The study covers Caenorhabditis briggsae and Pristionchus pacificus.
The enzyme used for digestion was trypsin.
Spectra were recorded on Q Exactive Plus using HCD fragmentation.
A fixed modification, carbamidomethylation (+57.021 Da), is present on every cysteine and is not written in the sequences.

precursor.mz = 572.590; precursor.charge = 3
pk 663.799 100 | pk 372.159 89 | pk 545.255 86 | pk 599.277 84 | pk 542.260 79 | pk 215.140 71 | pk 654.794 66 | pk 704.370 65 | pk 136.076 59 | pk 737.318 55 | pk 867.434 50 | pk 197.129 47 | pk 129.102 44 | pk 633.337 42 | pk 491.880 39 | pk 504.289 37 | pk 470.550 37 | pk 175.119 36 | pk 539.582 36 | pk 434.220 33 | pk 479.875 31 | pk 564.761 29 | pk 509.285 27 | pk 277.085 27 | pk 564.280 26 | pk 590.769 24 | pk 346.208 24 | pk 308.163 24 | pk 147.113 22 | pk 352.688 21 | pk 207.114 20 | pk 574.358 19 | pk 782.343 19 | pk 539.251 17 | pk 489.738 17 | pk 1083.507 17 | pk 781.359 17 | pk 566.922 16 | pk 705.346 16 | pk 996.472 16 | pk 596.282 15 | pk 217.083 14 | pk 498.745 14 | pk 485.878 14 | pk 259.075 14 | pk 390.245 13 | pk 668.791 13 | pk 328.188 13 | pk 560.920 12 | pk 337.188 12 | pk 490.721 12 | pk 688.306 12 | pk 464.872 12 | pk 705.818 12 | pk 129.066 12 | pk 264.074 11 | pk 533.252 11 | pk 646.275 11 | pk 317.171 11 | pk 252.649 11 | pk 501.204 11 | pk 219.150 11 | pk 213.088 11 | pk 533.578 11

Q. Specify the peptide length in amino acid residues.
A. Residues: 14.

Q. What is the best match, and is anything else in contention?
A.
- ELM(ox)ENSEYAENSKR | 99%

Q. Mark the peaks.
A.
  175.119 y1
  390.245 y3
  504.289 y4
  252.649 y4^2+
  633.337 y5
  317.171 y5^2+
  704.370 y6
  352.688 y6^2+
  867.434 y7
  434.220 y7^2+
  996.472 y8
  498.745 y8^2+
  1083.507 y9
  542.260 y9^2+
  599.277 y10^2+
  663.799 y11^2+
  737.318 y12^2+
  491.880 y12^3+
  308.163 y5-H2O^2+
  489.738 y8-H2O^2+
  533.252 y9-H2O^2+
  590.769 y10-NH3^2+
  654.794 y11-H2O^2+
  372.159 b3-H2O
  501.204 b4-H2O
  215.140 a2
  217.083 internal SE
  259.075 internal M(ox)E-H2O
  277.085 internal M(ox)E
  136.076 immonium Y